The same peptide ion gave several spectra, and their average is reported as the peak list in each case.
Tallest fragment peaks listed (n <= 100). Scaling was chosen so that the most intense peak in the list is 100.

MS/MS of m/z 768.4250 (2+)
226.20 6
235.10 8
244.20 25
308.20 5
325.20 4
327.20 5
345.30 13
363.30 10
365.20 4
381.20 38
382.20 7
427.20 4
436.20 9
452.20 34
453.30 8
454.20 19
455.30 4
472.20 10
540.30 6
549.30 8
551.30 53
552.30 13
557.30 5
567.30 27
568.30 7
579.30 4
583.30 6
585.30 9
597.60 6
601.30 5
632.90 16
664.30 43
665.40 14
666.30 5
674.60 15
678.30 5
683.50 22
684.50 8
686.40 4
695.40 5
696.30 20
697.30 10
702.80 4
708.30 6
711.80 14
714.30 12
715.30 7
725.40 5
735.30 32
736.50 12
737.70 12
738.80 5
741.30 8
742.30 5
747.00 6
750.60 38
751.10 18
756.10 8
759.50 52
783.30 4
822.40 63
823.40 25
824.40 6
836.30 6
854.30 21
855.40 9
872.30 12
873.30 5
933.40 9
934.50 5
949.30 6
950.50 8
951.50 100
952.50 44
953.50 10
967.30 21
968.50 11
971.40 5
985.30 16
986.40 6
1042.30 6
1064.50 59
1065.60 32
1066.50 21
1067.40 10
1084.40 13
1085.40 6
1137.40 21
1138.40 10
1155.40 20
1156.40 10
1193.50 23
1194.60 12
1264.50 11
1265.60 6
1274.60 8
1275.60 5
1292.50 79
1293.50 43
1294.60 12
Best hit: LGTAEIESALVAHPK
Reliability: high, 99%
Mods: none
Elemental formula: C68H114N18O22
Cleavages seen: 13 of 14
Protein match: Acetyl-coenzyme A synthetase (acs, P27550)
Location: 527-541
Organism: Escherichia coli
Order taken from the database: P14-K15
Labelled peaks: 226.20 y2-H2O; 244.20 y2 or a3; 325.20 b4-H2O; 381.20 y3; 382.20 y3 13C; 452.20 y4; 453.30 y4 13C; 454.20 b5-H2O; 455.30 b5-H2O 13C; 472.20 b5; 551.30 y5; 552.30 y5 13C; 557.30 a6; 567.30 b6-H2O; 568.30 b6-H2O 13C; 585.30 b6; 632.90 y12²⁺; 664.30 y6; 665.40 y6 13C; 683.50 y13²⁺; 696.30 b7-H2O; 697.30 b7-H2O 13C; 711.80 y14²⁺; 714.30 b7; 715.30 b7 13C; 735.30 y7; 759.50 prec-H2O²⁺; 783.30 b8-H2O; 822.40 y8; 823.40 y8 13C; 854.30 b9-H2O; 855.40 b9-H2O 13C; 872.30 b9; 873.30 b9 13C; 933.40 y9-H2O; 951.50 y9; 952.50 y9 13C; 967.30 b10-H2O; 985.30 b10; 986.40 b10 13C; 1064.50 y10; 1065.60 y10 13C; 1084.40 b11; 1085.40 b11 13C; 1137.40 b12-H2O; 1138.40 b12-H2O 13C; 1155.40 b12; 1156.40 b12 13C; 1193.50 y11; 1194.60 y11 13C; 1264.50 y12; 1265.60 y12 13C; 1274.60 b13-H2O; 1275.60 b13-H2O 13C; 1292.50 b13; 1293.50 b13 13C

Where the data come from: Sample organism: Escherichia coli. Ions fragmented via CID. Low-resolution MS/MS; allow 0.5 m/z on fragment masses.